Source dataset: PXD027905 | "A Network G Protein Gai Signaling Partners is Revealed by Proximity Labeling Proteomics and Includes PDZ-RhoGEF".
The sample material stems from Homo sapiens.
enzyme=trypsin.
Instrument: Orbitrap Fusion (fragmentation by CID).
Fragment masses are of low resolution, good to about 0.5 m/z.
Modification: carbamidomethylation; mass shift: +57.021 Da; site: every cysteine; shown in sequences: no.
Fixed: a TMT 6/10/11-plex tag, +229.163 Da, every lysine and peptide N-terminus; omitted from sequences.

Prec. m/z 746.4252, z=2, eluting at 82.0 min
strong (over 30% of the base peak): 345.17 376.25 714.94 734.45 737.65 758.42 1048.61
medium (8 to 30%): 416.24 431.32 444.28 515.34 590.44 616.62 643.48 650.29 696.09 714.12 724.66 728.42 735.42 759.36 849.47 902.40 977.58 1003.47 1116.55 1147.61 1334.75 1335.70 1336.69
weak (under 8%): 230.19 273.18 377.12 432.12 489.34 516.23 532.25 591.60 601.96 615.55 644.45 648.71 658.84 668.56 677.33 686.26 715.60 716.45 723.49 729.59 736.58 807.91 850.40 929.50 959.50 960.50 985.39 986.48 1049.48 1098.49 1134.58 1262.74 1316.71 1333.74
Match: DVAQDGSTIK
P(correct): 99%
Modified residues: only the fixed ones | Elemental formula: C58[13C]8H112N14[15N]2O22 | Backbone bonds with an ion: 9 of 9 | Protein match: UPF0606 protein KIAA1549L (KIAA1549L, Q6ZVL6) | Organism: Homo sapiens | Observed mass: 1490.836 Da | Order not fixed by the main ion series: none
Assigned peaks: 376.25 [y1+] | 489.34 [y2+] | 590.44 [y3+] | 677.33 [y4+] | 734.45 [y5+] | 849.47 [y6+] | 977.58 [y7+] | 1048.61 [y8+] | 1147.61 [y9+] | 345.17 [b1+] | 444.28 [b2+] | 515.34 [b3+] | 643.48 [b4+] | 758.42 [b5+] | 902.40 [b7+] | 1003.47 [b8+] | 1116.55 [b9+] | 716.45 [y5-H2O+] | 959.50 [y7-H2O+] | 985.39 [b8-H2O+] | 1098.49 [b9-H2O+] | 416.24 [a2+] | 737.65 [precursor-H2O++] | 377.12 [y1+ isotope] | 516.23 [b3+ isotope] | 591.60 [y3+ isotope] | 644.45 [b4+ isotope] | 735.42 [y5+ isotope] | 759.36 [b5+ isotope] | 850.40 [y6+ isotope] | 1049.48 [y8+ isotope]